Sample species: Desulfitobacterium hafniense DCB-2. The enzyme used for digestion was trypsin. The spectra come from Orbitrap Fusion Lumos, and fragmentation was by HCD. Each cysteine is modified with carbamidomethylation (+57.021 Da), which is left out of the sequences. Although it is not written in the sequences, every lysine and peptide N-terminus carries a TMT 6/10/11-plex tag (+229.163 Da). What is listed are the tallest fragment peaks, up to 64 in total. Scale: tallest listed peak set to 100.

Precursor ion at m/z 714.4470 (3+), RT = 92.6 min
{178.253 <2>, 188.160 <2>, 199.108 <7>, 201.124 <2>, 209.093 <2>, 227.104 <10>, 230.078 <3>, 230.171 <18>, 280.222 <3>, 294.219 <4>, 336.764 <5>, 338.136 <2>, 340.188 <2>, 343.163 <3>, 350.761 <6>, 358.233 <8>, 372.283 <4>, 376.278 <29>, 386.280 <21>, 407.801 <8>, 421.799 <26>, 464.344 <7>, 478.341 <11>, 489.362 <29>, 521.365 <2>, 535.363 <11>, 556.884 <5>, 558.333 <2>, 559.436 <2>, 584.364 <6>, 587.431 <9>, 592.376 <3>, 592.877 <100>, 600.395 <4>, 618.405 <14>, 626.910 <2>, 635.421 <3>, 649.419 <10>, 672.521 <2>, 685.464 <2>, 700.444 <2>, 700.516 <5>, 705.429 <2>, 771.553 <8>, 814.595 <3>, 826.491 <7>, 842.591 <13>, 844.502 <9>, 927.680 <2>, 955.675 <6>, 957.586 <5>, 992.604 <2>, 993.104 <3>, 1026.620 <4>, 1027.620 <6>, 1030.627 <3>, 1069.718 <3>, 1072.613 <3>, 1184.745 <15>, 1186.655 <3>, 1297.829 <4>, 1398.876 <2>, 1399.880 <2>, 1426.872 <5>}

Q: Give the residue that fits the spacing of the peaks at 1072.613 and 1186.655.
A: The step is 114.042; asparagine (N) has residue mass 114.043 and matches it.

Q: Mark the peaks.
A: y1 +K = 376.278, y2 +I = 489.362, y3 +E = 618.405, y4++ +P = 358.233, y5 +E = 844.502, y6 +L = 957.586, y7 +D = 1072.613, y8 +N = 1186.655, b1 +K = 587.431, b1++ = 294.219, b2 +I = 700.516, b2++ = 350.761, b3 +A = 771.553, b3++ = 386.280, b4 +A = 842.591, b4++ = 421.799, b5 +I = 955.675, b5++ = 478.341, b6 +N = 1069.718, b6++ = 535.363, b7 +D = 1184.745, b7++ = 592.877, b8 +L = 1297.829, b8++ = 649.419, b9 +E = 1426.872, y3-H2O = 600.395, y5-H2O = 826.491, b7-NH3++ = 584.364, b9-NH3++ = 705.429, a1 = 559.436, a2 = 672.521, a4 = 814.595, a5 = 927.680, a9 = 1398.876, internal EP-CO = 199.108, internal EP-H2O = 209.093, internal EP = 227.104, internal ND = 230.078, internal LEP = 340.188, internal IND = 343.163, cleaved tag = 230.171, a9 isotope = 1399.880

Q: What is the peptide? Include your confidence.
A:
#1 KIAAINDLEPEIK: 99%

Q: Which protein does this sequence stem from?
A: Protein translocase subunit SecA (secA, Q24MT3), residues 21 to 33.

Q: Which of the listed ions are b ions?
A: b1, b2, b3, b4, b5, b6, b7, b8 and b9.

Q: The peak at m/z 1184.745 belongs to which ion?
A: The m/z 1184.745 peak is b7, meaning the first 7 residues (KIAAIND), charge 1+.

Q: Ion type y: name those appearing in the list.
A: y1, y2, y3, y4, y5, y6, y7 and y8.